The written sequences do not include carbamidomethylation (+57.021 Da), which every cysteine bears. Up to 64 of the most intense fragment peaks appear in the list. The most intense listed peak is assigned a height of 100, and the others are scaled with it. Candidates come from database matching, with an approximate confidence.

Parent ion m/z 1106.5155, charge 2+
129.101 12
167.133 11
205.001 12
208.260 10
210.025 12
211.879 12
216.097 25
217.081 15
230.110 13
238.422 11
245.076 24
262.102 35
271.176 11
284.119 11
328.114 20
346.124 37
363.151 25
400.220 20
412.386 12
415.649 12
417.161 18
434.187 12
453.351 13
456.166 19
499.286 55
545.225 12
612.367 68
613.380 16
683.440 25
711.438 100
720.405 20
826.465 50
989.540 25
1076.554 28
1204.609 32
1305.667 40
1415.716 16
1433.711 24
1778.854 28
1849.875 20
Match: KAAEVLVDYSQTQSEEATNE (near certain)
Modified residues: none; Error: -0.7 ppm; Bond coverage: 14 of 19; Neutral mass: 2211.016 Da; Residues the ladder does not order: K1-A3, S14-E16, N19-E20
Labelled peaks:
ion	m/z
y2	262.102
y3	363.151
y4	434.187
b3	271.176
b4	400.220
b5	499.286
b6	612.367
b7	711.438
b8	826.465
b9	989.540
b10	1076.554
b11	1204.609
b12	1305.667
b13	1433.711
b16	1778.854
b17	1849.875
y2-NH3	245.076
y3-NH3	346.124
y4-NH3	417.161
y5-H2O	545.225
b13-H2O	1415.716
a7	683.440
int SQ	216.097
int SE	217.081

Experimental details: Protease used: trypsin. The instrument was LTQ Orbitrap Elite, and the fragmentation method was HCD.